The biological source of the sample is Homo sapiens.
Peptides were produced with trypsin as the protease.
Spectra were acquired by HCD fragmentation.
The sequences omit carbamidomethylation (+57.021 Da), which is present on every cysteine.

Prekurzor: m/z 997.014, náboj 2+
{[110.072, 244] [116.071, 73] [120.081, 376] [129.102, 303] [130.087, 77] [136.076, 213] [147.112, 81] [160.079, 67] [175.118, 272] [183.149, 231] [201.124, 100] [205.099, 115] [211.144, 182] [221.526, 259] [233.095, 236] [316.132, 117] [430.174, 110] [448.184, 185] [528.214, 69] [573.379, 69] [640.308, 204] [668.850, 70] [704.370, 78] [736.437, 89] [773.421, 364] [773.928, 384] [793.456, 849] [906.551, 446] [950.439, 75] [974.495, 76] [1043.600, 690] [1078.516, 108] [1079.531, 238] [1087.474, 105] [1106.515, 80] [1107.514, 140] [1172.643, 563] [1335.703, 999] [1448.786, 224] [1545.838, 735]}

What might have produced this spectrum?
MTTNPIYEHIGYATLLR
Reliability: 99%

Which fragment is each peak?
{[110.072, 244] [immonium H] [116.071, 73] [unknown] [120.081, 376] [unknown] [129.102, 303] [unknown] [130.087, 77] [unknown] [136.076, 213] [immonium Y] [147.112, 81] [unknown] [160.079, 67] [unknown] [175.118, 272] [y1] [183.149, 231] [internal PI-CO] [201.124, 100] [unknown] [205.099, 115] [a2] [211.144, 182] [internal PI] [221.526, 259] [unknown] [233.095, 236] [b2] [316.132, 117] [b3-H2O] [430.174, 110] [b4-H2O] [448.184, 185] [b4] [528.214, 69] [b5-NH3] [573.379, 69] [y5] [640.308, 204] [b6-H2O] [668.850, 70] [unknown] [704.370, 78] [unknown] [736.437, 89] [y6] [773.421, 364] [y13^2+] [773.928, 384] [y13^2+ M+1] [793.456, 849] [y7] [906.551, 446] [y8] [950.439, 75] [b8] [974.495, 76] [unknown] [1043.600, 690] [y9] [1078.516, 108] [unknown] [1079.531, 238] [unknown] [1087.474, 105] [b9] [1106.515, 80] [unknown] [1107.514, 140] [unknown] [1172.643, 563] [y10] [1335.703, 999] [y11] [1448.786, 224] [y12] [1545.838, 735] [y13]}

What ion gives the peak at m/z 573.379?
The peak at m/z 573.379 belongs to y5, i.e. the last 5 residues (ATLLR), charge 1+.

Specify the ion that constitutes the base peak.
What appears at m/z 1335.703 is y11, namely the last 11 residues (YEHIGYATLLR), charge 1+.

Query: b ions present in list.
b2, b4, b8 and b9.

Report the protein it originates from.
Beta-chimaerin (CHN2, P52757), residues 147 to 163.